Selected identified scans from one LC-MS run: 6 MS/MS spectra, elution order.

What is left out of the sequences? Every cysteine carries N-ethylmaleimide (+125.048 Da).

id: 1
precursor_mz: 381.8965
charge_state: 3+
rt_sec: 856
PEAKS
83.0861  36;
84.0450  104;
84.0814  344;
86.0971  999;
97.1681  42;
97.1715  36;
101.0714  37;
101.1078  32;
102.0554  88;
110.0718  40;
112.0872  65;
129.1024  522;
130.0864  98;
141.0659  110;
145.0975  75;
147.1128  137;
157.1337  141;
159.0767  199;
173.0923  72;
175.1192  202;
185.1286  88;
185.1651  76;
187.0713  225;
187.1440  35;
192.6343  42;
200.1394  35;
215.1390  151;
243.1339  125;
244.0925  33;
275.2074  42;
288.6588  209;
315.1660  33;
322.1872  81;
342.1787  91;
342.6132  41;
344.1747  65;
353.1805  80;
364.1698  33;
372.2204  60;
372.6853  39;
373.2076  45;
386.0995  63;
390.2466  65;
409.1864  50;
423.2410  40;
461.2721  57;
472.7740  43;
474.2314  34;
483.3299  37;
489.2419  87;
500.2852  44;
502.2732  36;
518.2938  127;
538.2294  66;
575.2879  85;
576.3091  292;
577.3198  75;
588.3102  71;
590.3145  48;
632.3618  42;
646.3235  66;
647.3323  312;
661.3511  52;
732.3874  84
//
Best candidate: AKVIAAEGEKK
Probability: 99%
Precursor error: +1.5 ppm
Share of listed intensity explained: 41%
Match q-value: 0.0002
Ion assignments: 86.0971 immonium L/I, 129.1024 y1-H2O, 84.0814 immonium K-NH3, 147.1128 y1, 84.0450 immonium E-H2O, 130.0864 y1-NH3, 102.0554 immonium E, 732.3874 y7, 461.2721 y4, 661.3511 y6, 590.3145 y5, 472.7740 y9^2+, 275.2074 y2, 423.2410 y8^2+, 483.3299 b5, 200.1394 b2, 315.1660 internal GEK, 101.1078 immonium K

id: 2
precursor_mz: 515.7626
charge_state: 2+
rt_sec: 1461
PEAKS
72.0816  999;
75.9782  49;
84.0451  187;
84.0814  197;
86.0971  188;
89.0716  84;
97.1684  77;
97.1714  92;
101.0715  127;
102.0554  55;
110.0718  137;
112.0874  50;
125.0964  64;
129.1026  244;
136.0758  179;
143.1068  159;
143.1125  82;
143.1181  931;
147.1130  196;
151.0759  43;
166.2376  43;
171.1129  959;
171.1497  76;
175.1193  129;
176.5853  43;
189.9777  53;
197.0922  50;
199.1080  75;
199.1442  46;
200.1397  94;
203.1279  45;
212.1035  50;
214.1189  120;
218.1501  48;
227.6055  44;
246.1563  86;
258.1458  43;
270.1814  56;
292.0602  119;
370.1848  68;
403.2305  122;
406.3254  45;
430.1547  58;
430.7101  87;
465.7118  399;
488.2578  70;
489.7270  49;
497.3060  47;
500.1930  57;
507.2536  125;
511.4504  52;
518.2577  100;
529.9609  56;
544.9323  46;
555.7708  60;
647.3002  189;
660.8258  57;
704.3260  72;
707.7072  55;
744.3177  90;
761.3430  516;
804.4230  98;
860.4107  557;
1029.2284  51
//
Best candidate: AVVNEDANAK
Probability: 99%
Precursor error: +1.5 ppm
Share of listed intensity explained: 64%
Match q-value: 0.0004
Ion assignments: 72.0816 immonium V, 171.1129 b2, 143.1181 a2, 860.4107 y8, 761.3430 y7, 129.1026 y1-H2O, 84.0814 immonium K-NH3, 147.1130 y1, 647.3002 y6, 84.0451 immonium E-H2O, 507.2536 prec-NH3^2+, 403.2305 y4, 214.1189 internal VN, 518.2577 y5, 200.1397 y2-H2O, 744.3177 y7-NH3, 430.7101 y8^2+, 171.1497 internal VV-CO, 430.1547 internal NEDA, 270.1814 b3, 102.0554 immonium E, 218.1501 y2, 199.1442 internal VV

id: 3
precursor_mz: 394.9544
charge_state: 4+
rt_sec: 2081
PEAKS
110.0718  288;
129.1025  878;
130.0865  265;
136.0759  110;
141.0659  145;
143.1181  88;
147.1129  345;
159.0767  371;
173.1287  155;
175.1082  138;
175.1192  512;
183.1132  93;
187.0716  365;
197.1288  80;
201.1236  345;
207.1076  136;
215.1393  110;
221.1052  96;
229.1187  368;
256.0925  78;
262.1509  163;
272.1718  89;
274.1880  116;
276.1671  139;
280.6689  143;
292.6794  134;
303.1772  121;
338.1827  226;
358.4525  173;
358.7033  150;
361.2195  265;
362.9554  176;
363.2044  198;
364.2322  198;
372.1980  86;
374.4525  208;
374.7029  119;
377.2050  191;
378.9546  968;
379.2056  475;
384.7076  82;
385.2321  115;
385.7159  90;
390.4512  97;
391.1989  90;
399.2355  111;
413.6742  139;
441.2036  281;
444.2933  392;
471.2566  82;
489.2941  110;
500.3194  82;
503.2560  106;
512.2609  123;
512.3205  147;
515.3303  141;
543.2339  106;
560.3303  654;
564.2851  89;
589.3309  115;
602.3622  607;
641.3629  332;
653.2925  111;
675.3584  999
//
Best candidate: RM(ox)HLELKETM(ox)TR
Probability: 90%
Precursor error: +1.5 ppm
Share of listed intensity explained: 24%
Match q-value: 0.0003
Ion assignments: 378.9546 prec-CH4SO^4+, 175.1192 y1, 379.2056 prec-CH4SO^4+ 13C, 110.0718 immonium H, 441.2036 b3, 377.2050 b3-CH4SO, 276.1671 y2, 512.2609 y8^2+, 653.2925 y5, 503.2560 y8-H2O^2+, 390.4512 prec-H2O^4+, 221.1052 b3^2+, 391.1989 y6^2+

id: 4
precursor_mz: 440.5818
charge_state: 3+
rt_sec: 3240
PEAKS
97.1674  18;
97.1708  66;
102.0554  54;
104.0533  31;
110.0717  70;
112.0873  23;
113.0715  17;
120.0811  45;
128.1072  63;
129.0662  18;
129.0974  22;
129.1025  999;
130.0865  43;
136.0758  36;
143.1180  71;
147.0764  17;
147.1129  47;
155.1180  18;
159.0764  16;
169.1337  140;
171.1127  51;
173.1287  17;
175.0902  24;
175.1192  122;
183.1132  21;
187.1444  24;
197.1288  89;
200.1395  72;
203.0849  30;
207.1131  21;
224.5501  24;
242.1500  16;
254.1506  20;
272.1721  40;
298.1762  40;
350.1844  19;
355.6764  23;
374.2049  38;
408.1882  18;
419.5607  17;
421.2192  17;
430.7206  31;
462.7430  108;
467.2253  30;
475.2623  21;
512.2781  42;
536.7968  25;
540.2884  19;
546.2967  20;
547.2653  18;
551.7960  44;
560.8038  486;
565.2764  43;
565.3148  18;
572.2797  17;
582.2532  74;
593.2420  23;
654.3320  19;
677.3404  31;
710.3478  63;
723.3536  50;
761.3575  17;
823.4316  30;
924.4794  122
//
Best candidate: AKPVTLKDYER
Probability: 99%
Precursor error: -0.7 ppm
Share of listed intensity explained: 37%
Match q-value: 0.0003
Ion assignments: 560.8038 y9^2+, 175.1192 y1, 924.4794 y7, 462.7430 y7^2+, 582.2532 y4, 200.1395 b2, 710.3478 y5, 102.0554 immonium E, 551.7960 y9-H2O^2+, 512.2781 y8^2+, 298.1762 internal PVT, 374.2049 y9^3+, 136.0758 immonium Y, 823.4316 y6, 467.2253 y3, 355.6764 y5^2+, 112.0873 immonium R-NH3, 183.1132 b2-NH3

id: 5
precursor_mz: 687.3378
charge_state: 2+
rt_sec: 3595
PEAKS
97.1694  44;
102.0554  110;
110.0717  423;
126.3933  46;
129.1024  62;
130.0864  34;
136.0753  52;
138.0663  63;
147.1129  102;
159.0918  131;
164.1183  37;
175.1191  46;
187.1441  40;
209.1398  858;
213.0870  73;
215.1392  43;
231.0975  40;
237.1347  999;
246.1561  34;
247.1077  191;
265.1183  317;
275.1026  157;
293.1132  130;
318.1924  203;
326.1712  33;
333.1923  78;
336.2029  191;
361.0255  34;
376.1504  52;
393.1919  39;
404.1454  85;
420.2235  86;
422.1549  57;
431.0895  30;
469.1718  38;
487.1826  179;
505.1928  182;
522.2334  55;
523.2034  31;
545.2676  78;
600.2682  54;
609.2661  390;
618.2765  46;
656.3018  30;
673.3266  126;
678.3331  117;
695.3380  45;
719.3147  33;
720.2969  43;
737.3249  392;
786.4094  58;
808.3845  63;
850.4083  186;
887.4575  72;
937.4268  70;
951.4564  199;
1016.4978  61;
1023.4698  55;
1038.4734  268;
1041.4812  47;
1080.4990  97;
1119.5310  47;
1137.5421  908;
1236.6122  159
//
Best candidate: HVVTEESTASWK
Probability: 99%
Precursor error: -0.9 ppm
Share of listed intensity explained: 57%
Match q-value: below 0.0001
Ion assignments: 237.1347 b2, 1137.5421 y10, 209.1398 a2, 110.0717 immonium H, 1038.4734 y9, 318.1924 b3-H2O, 336.2029 b3, 1236.6122 y11, 159.0918 immonium W, 678.3331 prec-H2O^2+, 102.0554 immonium E, 147.1129 y1, 420.2235 y3, 333.1923 y2, 213.0870 internal TE-H2O, 937.4268 y8, 808.3845 y7, 129.1024 y1-H2O, 1023.4698 b10-H2O, 1119.5310 y10-H2O, 1041.4812 b10, 695.3380 b6, 231.0975 internal TE, 130.0864 y1-NH3
Likely co-fragmented peptide: EYETLQSEM(ox)AR (2+), giving 175.1191 y1, 246.1561 y2, 293.1132 b2, 393.1919 y3, 422.1549 b3, 522.2334 y4, 523.2034 b4, 609.2661 y5, 737.3249 y6, 850.4083 y7, 951.4564 y8, 1080.4990 y9

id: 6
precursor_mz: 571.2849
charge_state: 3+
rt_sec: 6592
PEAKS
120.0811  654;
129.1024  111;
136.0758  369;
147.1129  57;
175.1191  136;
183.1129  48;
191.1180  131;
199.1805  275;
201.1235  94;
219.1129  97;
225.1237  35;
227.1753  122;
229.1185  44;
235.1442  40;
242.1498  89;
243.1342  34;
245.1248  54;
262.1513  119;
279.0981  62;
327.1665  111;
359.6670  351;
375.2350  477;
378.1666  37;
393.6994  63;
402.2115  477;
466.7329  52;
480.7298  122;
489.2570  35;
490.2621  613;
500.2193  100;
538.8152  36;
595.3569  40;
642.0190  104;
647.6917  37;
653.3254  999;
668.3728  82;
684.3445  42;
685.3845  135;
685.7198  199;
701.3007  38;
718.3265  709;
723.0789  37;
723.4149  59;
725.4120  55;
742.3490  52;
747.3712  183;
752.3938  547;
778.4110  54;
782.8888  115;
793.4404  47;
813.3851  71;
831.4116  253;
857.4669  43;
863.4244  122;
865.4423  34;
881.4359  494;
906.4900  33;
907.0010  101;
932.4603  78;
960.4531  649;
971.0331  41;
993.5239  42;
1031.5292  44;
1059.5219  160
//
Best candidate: FANRNDIEVYDISR
Probability: 99%
Precursor error: +0.2 ppm
Share of listed intensity explained: 75%
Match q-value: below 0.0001
Ion assignments: 653.3254 y5, 718.3265 b6, 120.0811 immonium F, 960.4531 b8, 490.2621 y4, 752.3938 y6, 881.4359 y7, 375.2350 y3, 136.0758 immonium Y, 359.6670 b6^2+, 831.4116 b7, 747.3712 y12^2+, 1059.5219 b9, 175.1191 y1, 191.1180 a2, 480.7298 b8^2+, 863.4244 y7-H2O, 262.1513 y2, 782.8888 y13^2+, 327.1665 y5^2+, 500.2193 internal NRND, 219.1129 b2, 201.1235 internal IS, 932.4603 a8, 279.0981 internal YD, 245.1248 y2-NH3, 183.1129 internal IS-H2O, 229.1185 internal DI, 1031.5292 a9, 701.3007 b6-NH3, 378.1666 internal VYD, 225.1237 internal IE-H2O, 489.2570 b4, 243.1342 internal IE

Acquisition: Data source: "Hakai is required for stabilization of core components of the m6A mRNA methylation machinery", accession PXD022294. Sample origin: Drosophila melanogaster. The sample: strain: S2R+; material: cells; genotype: control knockdown (lacZ dsRNA). The protease used was trypsin. The mass spectrometer used was Q Exactive Plus, with HCD as the fragmentation method.